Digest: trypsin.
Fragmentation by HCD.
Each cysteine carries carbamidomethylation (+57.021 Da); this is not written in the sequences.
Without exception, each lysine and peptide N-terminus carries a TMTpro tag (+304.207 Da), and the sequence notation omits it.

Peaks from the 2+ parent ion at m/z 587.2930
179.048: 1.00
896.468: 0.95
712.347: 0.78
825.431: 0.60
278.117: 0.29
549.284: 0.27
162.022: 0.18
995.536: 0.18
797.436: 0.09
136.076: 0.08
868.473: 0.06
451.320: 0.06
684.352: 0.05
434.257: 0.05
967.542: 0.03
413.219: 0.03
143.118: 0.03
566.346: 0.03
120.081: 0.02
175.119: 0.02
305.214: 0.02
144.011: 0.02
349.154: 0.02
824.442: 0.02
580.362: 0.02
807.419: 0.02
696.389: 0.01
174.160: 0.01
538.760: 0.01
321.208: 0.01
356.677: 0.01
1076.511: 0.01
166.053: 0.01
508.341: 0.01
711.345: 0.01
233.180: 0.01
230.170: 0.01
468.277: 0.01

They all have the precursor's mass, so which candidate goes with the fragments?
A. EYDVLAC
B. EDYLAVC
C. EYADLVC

Option: B; peptide: EDYLAVC. The number of matched b and y ions is 4 for A, 9 for B and 5 for C.

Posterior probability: 99%
Peak identities: imm(Y) = 136.076, y1 = 179.048, y2 = 278.117, intact tag = 305.214, y3 = 349.154, b1 = 434.257, b2 = 549.284, a3 = 684.352, b3 = 712.347, a4 = 797.436, b4-H2O = 807.419, b4 = 825.431, a5 = 868.473, b5 = 896.468, a6 = 967.542, b6 = 995.536